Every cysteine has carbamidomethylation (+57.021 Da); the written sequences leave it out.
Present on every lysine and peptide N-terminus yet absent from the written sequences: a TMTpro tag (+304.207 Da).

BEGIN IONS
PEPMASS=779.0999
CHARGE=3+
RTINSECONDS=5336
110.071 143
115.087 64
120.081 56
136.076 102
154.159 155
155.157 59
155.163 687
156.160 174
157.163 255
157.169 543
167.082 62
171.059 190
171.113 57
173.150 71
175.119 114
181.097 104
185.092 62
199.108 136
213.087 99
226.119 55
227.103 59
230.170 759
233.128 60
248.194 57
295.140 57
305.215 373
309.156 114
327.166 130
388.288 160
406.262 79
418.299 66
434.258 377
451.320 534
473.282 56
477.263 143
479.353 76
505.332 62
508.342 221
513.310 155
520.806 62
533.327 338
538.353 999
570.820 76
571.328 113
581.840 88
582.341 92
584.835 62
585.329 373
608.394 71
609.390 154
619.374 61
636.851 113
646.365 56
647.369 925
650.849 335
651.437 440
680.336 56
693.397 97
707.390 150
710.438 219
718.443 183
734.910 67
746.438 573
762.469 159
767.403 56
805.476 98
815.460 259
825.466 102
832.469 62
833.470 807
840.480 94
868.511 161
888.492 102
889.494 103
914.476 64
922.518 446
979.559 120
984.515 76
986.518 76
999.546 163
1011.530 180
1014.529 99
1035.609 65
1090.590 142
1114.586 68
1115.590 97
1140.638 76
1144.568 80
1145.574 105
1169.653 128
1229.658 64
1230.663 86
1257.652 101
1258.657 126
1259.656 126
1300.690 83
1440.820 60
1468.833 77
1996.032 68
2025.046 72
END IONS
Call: GDKMEMLPDTTGK
Probability: 99%
Formula: C82[13C]21H174N18[15N]6O31S2; Calculated mass: 2334.2745 Da; Bonds covered: 10 of 12; Protein: Synaptopodin-2 (SYNPO2, Q9UMS6); Organism: Homo sapiens; Precursor neutral mass: 2334.278 Da
Annotated peaks:
305.215,intact tag
451.320,y_1
477.263,b_2
508.342,y_2
520.806,b_4 2+
585.329,b_5 2+
609.390,y_3
650.849,b_6 2+
707.390,b_7 2+
710.438,y_4
825.466,y_5
914.476,b_11 2+
922.518,y_6
1035.609,y_7
1169.653,b_5
1300.690,b_6

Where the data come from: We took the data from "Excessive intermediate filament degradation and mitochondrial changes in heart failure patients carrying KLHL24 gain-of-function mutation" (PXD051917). organism=Homo sapiens. Enzyme used for proteolysis: trypsin. Instrument: Orbitrap Exploris 480, HCD.